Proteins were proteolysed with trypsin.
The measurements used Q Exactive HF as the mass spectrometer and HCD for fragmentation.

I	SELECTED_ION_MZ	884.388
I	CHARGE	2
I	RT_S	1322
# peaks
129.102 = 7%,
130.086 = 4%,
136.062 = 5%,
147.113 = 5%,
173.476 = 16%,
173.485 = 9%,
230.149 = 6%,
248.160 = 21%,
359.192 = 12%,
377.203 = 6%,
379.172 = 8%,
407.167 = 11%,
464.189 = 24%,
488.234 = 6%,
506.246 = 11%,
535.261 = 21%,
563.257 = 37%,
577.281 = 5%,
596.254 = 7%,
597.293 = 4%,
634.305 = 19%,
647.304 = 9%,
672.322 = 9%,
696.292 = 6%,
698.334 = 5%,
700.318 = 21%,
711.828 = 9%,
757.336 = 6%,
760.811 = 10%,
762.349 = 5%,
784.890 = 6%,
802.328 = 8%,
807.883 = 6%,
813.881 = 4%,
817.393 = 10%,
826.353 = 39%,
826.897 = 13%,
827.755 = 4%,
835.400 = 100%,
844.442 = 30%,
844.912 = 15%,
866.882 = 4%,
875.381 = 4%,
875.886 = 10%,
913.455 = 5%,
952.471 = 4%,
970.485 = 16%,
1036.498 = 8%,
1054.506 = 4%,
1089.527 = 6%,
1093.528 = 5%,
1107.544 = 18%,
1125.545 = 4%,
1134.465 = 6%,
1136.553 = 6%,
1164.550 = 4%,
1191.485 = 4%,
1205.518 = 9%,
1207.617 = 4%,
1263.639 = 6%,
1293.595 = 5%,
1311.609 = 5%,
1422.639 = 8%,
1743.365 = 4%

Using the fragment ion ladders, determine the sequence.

In neutral form, the 2+ precursor at m/z 884.388 has a mass of 1766.761 Da.

With water plus a proton (19.018) as the starting point, the y ladder from the C-terminus reads:
y1 147.113: +128.095 = K
y2 248.160: +101.047 = T
y3 377.203: +129.043 = E
y4 506.246: +129.043 = E
y5 577.281: +71.035 = A
y6 634.305: +57.024 = G
y8 844.442: +210.137 = a gap (could be L/I + P, in either order)
y ion 1205.518: +361.076 = residues not identified by this step
Last y ion to whole peptide (MH+): 562.25 = residues not identified by this step

Series: b; read from: N-terminus; start: a proton (1.007):
b ion 407.167: +406.160 = residues not identified by this step
b ion 464.189: +57.022 = G
b ion 563.257: +99.068 = V
b ion 700.318: +137.061 = H
b ion 757.336: +57.018 = G
b ion 1134.465: +377.129 = residues not identified by this step
b ion 1191.485: +57.020 = G

From b 757.336, y 844.442 and the neutral mass: 167.00 = S(+79.97)

The steps fix {406.160}GVHGS[Phospho]{210.137}GAEETK, where a mass stands for residues that they leave open.

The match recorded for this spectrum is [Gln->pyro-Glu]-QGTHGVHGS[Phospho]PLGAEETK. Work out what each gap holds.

406.160 Da is [Gln->pyro-Glu]-QGTH, whose residues add up to 406.160.
210.137 Da is PL, whose residues add up to 210.137.
Its calculated mass is 1766.762 Da, and the precursor gives 1766.761.

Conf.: firm
Annotation: [(835.400, "parent-H3PO4++"), (826.353, "b9-H3PO4"), (563.257, "b6"), (844.442, "y8"), (464.189, "b5"), (248.160, "y2"), (535.261, "a6"), (700.318, "b7"), (634.305, "y6"), (1107.544, "y11-H3PO4"), (970.485, "y10-H3PO4"), (359.192, "y3-H2O"), (506.246, "y4"), (407.167, "b4"), (760.811, "b15++"), (647.304, "b14-H3PO4++"), (672.322, "a7"), (1205.518, "y11"), (711.828, "b15-H3PO4++"), (379.172, "b8++"), (1036.498, "b11-H3PO4"), (1422.639, "b15-H3PO4"), (802.328, "b16-H2O++"), (596.254, "b12++"), (129.102, "y1-H2O"), (696.292, "b14++"), (757.336, "b8"), (1134.465, "b11"), (230.149, "y2-H2O"), (377.203, "y3"), (488.234, "y4-H2O"), (1263.639, "y13-H3PO4"), (762.349, "b16-H3PO4++"), (147.113, "y1"), (577.281, "y5"), (913.455, "y9-H3PO4"), (1293.595, "b14-H3PO4"), (875.381, "parent-H2O++"), (1191.485, "b12"), (1164.550, "b13-H3PO4"), (130.086, "y1-NH3")]